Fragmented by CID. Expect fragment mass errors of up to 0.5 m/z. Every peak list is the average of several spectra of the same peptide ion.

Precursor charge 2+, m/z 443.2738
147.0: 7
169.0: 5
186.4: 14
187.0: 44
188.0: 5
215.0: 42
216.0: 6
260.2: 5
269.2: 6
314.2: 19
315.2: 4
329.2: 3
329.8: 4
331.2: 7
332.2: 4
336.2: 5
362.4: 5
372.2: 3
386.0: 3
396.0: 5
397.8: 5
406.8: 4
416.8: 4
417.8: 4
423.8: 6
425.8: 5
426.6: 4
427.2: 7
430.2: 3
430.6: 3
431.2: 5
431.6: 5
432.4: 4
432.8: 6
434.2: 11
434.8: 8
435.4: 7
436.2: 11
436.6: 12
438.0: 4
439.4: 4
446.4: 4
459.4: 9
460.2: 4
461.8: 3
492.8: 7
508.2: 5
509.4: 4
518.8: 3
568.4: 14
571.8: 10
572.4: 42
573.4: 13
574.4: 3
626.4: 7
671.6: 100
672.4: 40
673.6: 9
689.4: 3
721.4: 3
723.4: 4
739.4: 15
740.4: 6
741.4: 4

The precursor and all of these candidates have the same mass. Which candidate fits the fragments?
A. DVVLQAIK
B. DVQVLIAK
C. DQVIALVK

Answer A: DVVLQAIK.

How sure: 99%
Fragment annotation:
671.6: y6
187.0: a2
215.0: b2
572.4: y5
672.4: y6 13C
314.2: b3
739.4: b7
573.4: y5 13C
434.2: precursor-H2O 2+
459.4: y4
427.2: b4
331.2: y3
147.0: y1
626.4: b6
740.4: b7 13C
260.2: y2
721.4: b7-H2O